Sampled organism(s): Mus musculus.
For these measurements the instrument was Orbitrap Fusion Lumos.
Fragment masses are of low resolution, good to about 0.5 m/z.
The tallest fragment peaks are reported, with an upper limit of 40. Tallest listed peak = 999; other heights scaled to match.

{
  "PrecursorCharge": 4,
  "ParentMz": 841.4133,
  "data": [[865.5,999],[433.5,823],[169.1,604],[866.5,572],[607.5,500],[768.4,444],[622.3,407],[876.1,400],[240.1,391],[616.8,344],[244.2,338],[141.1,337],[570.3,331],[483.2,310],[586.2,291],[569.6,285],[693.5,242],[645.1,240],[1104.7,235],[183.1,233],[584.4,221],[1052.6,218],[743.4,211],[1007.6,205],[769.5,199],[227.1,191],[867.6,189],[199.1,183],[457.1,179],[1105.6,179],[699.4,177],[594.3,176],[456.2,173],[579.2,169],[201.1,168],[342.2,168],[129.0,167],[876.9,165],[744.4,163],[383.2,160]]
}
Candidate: no reliable match